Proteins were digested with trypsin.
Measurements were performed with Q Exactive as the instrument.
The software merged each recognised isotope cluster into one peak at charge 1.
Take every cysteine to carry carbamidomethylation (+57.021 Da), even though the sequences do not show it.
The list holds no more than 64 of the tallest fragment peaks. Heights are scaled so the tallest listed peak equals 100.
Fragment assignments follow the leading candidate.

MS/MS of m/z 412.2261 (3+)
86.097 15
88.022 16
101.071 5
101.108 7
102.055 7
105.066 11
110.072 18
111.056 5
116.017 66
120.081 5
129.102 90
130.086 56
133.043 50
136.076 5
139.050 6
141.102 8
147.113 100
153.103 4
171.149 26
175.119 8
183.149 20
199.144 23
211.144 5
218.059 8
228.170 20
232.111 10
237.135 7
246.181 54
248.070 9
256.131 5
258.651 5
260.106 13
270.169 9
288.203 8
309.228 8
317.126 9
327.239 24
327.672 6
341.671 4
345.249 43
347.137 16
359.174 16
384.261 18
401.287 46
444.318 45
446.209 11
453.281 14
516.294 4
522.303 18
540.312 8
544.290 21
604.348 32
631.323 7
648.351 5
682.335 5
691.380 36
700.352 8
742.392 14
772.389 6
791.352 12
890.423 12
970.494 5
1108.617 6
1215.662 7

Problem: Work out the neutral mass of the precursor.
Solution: Using (m/z − 1.00728) × 3, the mass is 1233.656 Da.

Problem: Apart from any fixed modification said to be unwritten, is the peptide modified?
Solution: Nope.

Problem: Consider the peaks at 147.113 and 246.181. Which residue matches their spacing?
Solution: Observed difference: 99.068. Matching residue: valine (V). Residue mass: 99.068.

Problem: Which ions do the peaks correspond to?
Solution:
a1: 101.11
y1-H2O: 129.10
y1-NH3: 130.09
immonium C(cam): 133.04
y1: 147.11
VV-CO internal: 171.15
VV internal: 199.14
b2-NH3: 211.14
GC internal: 218.06
b2: 228.17
CV-CO internal: 232.11
y2: 246.18
CS internal: 248.07
CV internal: 260.11
b3-H2O: 309.23
VGC internal: 317.13
b3: 327.24
y3: 345.25
SCV internal: 347.14
CVV internal: 359.17
b4: 384.26
y4: 444.32
y8-NH3++: 446.21
a5: 516.29
b5: 544.29
y5: 604.35
b6: 631.32
y6: 691.38
b7: 791.35
b8: 890.42

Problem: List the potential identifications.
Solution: KVVGCSCVVVK
Confidence in the match: almost certain

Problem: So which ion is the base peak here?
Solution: It is y1 at m/z 147.113: the last residue (K), charge 1+.

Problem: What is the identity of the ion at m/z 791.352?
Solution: Ion: b7. m/z: 791.352. Corresponds to the first 7 residues (KVVGCSC), charge 1+.

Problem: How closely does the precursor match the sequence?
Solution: m/z calculated: 412.2264. Resulting error: -0.7 ppm.